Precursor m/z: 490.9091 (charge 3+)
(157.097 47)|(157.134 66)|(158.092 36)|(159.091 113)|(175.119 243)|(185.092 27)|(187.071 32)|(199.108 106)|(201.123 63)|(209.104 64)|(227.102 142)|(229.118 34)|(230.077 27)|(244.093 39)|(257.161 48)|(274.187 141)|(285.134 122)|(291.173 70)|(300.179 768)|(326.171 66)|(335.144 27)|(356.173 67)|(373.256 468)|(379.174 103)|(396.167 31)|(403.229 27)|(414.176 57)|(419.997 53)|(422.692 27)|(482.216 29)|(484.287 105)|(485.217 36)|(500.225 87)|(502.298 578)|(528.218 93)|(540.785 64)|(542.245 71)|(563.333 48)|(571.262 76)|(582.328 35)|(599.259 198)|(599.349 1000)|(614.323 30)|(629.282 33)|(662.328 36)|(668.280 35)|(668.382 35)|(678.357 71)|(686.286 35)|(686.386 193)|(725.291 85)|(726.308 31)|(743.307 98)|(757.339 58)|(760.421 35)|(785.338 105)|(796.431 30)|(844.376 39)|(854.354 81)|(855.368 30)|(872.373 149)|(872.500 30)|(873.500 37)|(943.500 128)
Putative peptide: GGEFHAWSPEVVR (very strong)
Modified residues: none | Calculated monoisotopic mass: 1469.7052 Da | Precursor error: +0.2 ppm | Explained intensity: 85% | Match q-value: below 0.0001 | Protein match: Glutamate synthase [NADPH] large chain (gltB, O67512) | Position in protein: 805-817 | Protein's organism: Aquifex aeolicus
Explained peaks:
157.097  internal-SP-CO
158.092  y1-NH3
159.091  W immonium
175.119  y1
185.092  internal-SP
187.071  internal-GE
199.108  internal-PE-CO
201.123  internal-EV-CO
209.104  internal-HA
227.102  internal-PE
229.118  internal-EV
244.093  b3
257.161  y2-NH3
274.187  y2
285.134  internal-FH
291.173  y5-H2O 2+
300.179  y5 2+
326.171  internal-PEV
356.173  internal-FHA
373.256  y3
396.167  internal-EFH-H2O
414.176  internal-EFH
482.216  internal-HAWS
484.287  y4-H2O
485.217  b9 2+
500.225  a5
502.298  y4
528.218  b5
540.785  y9 2+
571.262  a6
582.328  y5-NH3
599.259  b6
599.349  y5
614.323  y10 2+
686.386  y6
757.339  a7
785.338  b7
844.376  a8
854.354  b8-H2O
872.373  b8
943.500  y8

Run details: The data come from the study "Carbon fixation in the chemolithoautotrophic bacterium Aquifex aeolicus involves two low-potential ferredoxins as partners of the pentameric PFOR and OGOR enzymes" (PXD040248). Sample from Aquifex aeolicus. Experimental condition: strain: VF5; material: cells; medium: SME mineral medium with thiosulfate under H2/CO2; time: late exponential phase; extract: total protein extract (5% SDS), S-Trap digestion. Digestion enzyme: trypsin. Spectra were recorded on Q Exactive using HCD fragmentation.